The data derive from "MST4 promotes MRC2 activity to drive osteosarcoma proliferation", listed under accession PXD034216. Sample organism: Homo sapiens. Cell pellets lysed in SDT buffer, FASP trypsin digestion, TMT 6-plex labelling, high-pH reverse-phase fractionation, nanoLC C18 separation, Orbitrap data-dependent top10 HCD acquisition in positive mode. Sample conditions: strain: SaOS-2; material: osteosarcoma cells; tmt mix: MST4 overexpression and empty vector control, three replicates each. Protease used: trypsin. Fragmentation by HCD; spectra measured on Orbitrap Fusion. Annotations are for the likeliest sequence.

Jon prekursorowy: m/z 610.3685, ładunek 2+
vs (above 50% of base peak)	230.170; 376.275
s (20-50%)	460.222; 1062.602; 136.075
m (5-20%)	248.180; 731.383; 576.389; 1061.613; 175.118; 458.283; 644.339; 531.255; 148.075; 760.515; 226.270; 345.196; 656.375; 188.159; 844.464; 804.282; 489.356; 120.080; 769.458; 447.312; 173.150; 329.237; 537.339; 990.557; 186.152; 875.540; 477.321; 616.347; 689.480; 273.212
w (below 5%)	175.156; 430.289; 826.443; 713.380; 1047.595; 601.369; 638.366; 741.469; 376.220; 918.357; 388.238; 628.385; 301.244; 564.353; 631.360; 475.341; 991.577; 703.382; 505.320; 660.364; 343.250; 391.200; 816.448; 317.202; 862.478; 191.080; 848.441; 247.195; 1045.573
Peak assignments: y1 +K[+229.1629] 376.275 | y2 +L 489.356 | y3 +S 576.389 | y4 +L 689.480 | y5 +A 760.515 | y6 +D 875.540 | b1 +[+229.1629]-D 345.196 | b2 +D 460.222 | b3 +A 531.255 | b4 +L 644.339 | b5 +S 731.383 | b6 +L 844.464 | b5-H2O 713.380 | b6-H2O 826.443 | a1 317.202 | a4 616.347 | a5 703.382 | precursor-H2O++ 601.369 | cleaved tag 230.170
Peptide call: [+229.1629]-DDALSLK[+229.1629] - 0.99
Modified residues: a TMT 6/10/11-plex tag on the N-terminus and a TMT 6/10/11-plex tag on K7
Chemical formula: C48[13C]8H96N10[15N]2O17
Calculated mass: 1218.7225 Da
Error: -0.1 ppm
Taxon: Homo sapiens
Measured neutral mass: 1218.722 Da
Order not fixed by the main ion series: none